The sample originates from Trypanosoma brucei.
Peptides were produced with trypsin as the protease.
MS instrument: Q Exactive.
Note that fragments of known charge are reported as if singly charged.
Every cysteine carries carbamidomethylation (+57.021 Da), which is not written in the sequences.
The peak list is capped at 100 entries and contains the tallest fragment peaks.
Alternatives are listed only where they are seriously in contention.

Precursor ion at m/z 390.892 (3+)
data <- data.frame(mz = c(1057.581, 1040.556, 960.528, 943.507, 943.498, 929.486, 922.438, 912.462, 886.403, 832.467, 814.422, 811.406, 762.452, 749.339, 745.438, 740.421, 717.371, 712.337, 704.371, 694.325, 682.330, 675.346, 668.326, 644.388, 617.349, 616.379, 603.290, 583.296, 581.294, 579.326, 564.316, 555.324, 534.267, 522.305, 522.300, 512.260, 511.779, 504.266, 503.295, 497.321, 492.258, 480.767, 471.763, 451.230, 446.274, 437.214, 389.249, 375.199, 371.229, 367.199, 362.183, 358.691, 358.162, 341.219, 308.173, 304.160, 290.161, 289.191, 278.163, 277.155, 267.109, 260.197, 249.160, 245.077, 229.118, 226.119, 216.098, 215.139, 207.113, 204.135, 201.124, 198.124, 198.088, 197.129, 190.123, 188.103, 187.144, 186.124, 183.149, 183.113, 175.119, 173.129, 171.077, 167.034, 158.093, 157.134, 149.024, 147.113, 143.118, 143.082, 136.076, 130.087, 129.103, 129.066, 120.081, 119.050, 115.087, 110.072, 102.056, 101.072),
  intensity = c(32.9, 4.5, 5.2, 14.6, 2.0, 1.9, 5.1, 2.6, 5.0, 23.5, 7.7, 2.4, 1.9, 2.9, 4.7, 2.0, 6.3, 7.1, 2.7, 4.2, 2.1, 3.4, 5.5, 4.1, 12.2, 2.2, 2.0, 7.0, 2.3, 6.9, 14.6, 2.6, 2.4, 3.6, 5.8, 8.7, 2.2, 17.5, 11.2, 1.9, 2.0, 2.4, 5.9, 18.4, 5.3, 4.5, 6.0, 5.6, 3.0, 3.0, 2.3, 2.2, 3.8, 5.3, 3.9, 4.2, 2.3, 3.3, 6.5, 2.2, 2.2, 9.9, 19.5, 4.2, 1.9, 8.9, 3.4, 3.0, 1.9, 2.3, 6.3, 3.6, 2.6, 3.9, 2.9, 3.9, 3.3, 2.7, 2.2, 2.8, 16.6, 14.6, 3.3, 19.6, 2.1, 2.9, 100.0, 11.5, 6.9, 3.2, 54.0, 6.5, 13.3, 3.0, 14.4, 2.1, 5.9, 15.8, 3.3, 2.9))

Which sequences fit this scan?
LPQSTFRPPK
Chance of being right: 99%

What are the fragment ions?
147.113 → y1
341.219 → y3
497.321 → y4
644.388 → y5
745.438 → y6
832.467 → y7
278.163 → y7(3+)
960.528 → y8
480.767 → y8(2+)
1057.581 → y9
129.103 → y1-H2O
130.087 → y1-NH3
943.498 → y8-NH3
471.763 → y8-H2O(2+)
1040.556 → y9-NH3
504.266 → b9-NH3(2+)
183.149 → a2
492.258 → int STFR
717.371 → int PQSTFR
101.072 → immonium Q
120.081 → immonium F